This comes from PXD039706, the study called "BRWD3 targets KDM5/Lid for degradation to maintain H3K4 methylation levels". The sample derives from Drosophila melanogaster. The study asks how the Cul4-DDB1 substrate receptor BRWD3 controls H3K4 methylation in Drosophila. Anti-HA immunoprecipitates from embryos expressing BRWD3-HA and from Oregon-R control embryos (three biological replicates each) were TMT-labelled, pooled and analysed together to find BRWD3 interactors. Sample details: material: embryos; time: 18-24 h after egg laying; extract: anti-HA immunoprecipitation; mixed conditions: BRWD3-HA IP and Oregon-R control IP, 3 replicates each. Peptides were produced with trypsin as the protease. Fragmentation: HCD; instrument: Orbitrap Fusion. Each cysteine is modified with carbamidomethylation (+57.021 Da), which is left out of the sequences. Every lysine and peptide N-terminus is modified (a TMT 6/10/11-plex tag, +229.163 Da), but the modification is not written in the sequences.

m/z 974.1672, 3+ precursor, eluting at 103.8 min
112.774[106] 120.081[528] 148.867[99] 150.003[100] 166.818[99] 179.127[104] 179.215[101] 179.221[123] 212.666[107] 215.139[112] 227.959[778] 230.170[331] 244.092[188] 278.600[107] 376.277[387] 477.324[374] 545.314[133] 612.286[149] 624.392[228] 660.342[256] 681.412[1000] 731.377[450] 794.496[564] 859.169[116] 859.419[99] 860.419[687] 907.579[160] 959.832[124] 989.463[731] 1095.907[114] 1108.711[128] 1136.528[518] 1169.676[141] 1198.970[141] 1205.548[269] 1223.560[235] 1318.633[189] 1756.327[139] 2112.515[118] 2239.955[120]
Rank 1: SIDDAEEFSLTDQAFDILGFTK [99%]
PTMs: only the fixed ones | Calculated mass: 2919.4795 Da | Matched intensity: 72% | Bonds covered: 14 of 21 | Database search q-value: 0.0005 | Source protein: Myosin heavy chain, muscle (Mhc, P05661) | Measured neutral mass: 2919.480 Da | Termini: one end was not made by the enzyme | Stretches of unproven order: S1-D3, L10-A14, F15-D16
Marked peaks:
120.081  imm(F)
215.139  internal LT
230.170  intact tag
244.092  internal DQ
376.277  y1
477.324  y2
545.314  b3
624.392  y3
660.342  b4
681.412  y4
731.377  b5
794.496  y5
860.419  b6
907.579  y6
989.463  b7
1136.528  b8
1169.676  y8
1205.548  b9-H2O
1223.560  b9
1318.633  b10-H2O